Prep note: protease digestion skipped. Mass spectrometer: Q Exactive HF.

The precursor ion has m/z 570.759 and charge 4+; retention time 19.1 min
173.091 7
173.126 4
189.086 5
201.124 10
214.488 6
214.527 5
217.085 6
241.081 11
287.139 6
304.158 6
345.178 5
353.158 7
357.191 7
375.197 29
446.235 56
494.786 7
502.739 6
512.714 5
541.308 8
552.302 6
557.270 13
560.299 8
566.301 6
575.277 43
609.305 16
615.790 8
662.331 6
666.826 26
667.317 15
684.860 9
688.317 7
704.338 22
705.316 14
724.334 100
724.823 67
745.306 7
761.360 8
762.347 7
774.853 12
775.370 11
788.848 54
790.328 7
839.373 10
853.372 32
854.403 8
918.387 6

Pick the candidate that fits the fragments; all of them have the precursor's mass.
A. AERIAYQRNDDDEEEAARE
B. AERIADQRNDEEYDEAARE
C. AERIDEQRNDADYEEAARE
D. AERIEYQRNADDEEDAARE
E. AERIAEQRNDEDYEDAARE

Answer A: AERIAYQRNDDDEEEAARE.

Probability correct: 99%
Matched peaks: 173.091 is a2+, 287.139 is y2-NH3+, 304.158 is y2+, 357.191 is b3+, 375.197 is y3+, 446.235 is y4+, 541.308 is b5+, 557.270 is y5-H2O+, 575.277 is y5+, 609.305 is b10++, 666.826 is b11++, 667.317 is b11++ 13C, 704.338 is y6+, 724.334 is b12++, 724.823 is b12++ 13C, 788.848 is b13++, 853.372 is b14++